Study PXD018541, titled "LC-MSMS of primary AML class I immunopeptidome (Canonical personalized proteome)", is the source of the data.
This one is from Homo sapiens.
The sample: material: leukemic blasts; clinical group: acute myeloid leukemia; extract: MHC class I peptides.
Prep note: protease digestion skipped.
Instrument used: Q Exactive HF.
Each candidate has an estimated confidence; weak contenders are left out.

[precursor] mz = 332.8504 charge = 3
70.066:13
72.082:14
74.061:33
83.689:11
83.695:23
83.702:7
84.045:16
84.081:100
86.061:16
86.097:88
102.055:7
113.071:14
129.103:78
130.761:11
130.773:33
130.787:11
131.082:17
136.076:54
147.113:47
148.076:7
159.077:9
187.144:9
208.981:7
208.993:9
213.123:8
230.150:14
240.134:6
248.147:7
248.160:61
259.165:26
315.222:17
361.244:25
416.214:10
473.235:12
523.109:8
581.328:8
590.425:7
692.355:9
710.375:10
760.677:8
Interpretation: GTKEGYLTK
Est. probability: 0.99
Chemical formula: C44H73N11O15 | Intensity explained: 69% | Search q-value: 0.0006 | Protein match: Dual adapter for phosphotyrosine and 3-phosphotyrosine and 3-phosphoinositide (DAPP1, Q9UN19) | Species: Homo sapiens | Precursor neutral mass: 995.529 Da
Fragment annotation:
84.081,imm(K-NH3)
86.097,imm(L/I)
129.103,y(1)-H2O
248.160,y(2)
136.076,imm(Y)
147.113,y(1)
74.061,y(1)(2+)
361.244,y(3)
131.082,a(2)
84.045,imm(E-H2O)
230.150,y(2)-H2O
473.235,b(5)
710.375,y(6)
416.214,b(4)
692.355,y(6)-H2O
159.077,b(2)
581.328,y(5)
102.055,imm(E)